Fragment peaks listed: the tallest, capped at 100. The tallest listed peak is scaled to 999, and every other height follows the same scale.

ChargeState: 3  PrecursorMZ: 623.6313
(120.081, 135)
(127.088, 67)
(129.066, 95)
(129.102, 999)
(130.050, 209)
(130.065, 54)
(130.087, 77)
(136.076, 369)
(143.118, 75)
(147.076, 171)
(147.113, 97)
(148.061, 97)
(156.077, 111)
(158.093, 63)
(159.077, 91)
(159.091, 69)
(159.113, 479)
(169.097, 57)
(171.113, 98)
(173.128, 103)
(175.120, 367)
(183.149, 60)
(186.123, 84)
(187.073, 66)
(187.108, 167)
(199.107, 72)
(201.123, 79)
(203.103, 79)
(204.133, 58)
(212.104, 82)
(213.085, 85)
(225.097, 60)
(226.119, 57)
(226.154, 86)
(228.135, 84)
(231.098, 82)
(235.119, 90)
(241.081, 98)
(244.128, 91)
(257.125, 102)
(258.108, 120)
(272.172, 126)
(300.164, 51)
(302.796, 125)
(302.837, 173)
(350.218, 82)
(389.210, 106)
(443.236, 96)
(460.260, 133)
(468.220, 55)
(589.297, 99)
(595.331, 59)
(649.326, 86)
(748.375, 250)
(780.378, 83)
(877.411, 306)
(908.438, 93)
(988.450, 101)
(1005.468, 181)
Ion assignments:
mz,ion
129.102,y1-H2O
136.076,immonium Y
187.108,y2-NH3
460.260,y5
389.210,y4
589.297,y6
147.113,y1
908.438,b7
649.326,b5
186.123,y2-H2O
780.378,b6
130.087,y1-NH3
204.133,y2
Best match: YIRESMQAATEEAGQGK (secure)
Mods: none
Intensity explained: 31%
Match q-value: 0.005
Precursor neutral mass: 1867.872 Da
Order not fixed by the main ion series: Y1-S5, A8-E11, G14-Q15

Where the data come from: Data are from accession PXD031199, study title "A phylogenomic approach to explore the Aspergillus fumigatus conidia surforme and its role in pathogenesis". Experimental condition: material: conidial surface peptides (trypsin shaving); medium: potato dextrose agar. The protease used was trypsin. The mass spectrometer used for acquisition was Q Exactive HF.